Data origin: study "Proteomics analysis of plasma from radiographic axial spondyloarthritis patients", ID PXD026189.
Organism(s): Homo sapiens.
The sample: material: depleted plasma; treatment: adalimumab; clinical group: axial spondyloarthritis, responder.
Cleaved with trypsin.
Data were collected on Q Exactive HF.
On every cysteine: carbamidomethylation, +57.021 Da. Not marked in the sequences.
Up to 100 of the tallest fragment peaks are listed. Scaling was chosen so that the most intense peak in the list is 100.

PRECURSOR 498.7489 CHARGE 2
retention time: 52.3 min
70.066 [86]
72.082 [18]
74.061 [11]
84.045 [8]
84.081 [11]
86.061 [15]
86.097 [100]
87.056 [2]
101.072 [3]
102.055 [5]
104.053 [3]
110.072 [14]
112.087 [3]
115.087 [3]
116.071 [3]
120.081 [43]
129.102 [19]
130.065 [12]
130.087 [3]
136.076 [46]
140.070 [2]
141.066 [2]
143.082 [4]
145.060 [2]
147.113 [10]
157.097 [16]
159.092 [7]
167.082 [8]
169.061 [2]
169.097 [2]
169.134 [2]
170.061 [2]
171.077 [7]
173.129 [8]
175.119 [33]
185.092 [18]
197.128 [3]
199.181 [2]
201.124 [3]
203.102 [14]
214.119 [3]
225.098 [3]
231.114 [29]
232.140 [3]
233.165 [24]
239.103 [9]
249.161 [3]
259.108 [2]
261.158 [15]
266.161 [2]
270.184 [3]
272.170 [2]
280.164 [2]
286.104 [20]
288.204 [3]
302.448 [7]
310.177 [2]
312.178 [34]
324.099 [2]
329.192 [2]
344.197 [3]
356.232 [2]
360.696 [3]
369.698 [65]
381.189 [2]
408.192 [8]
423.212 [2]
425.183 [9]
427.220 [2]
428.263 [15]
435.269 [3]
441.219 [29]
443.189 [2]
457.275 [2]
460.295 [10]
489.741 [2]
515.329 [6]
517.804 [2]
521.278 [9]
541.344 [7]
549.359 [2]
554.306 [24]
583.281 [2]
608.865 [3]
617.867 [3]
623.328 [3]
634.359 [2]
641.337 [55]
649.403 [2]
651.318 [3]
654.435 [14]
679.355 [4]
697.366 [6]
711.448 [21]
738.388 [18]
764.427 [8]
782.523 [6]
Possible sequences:
1. [Gln->pyro-Glu]-QFPSLEHR (confident, 99%)
Modifications: cyclisation to pyroglutamate on the N-terminus
Molecular formula: C45H65N13O13
Backbone bonds with an ion: 6 of 7
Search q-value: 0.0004
Taxon: Homo sapiens
Fragment assignments: y1 (175.12) | y2 (312.18) | y3 (441.22) | y4 (554.31) | y5 (641.34) | y6 (738.39) | y6++ (369.70) | b2 (259.11) | b4 (443.19) | y3-H2O (423.21) | y5-H2O (623.33) | y6-H2O++ (360.70) | b4-H2O (425.18) | a1 (84.05) | a2 (231.11) | precursor-H2O++ (489.74) | int(PS-CO) (157.10) | int(PS-H2O) (167.08) | int(SL-CO) (173.13) | int(PS) (185.09) | int(SL) (201.12) | int(PSLE) (427.22) | imm. P (70.07) | imm. L/I (86.10) | imm. Q (101.07) | imm. E (102.06) | imm. H (110.07) | imm. R-NH3 (112.09) | imm. F (120.08)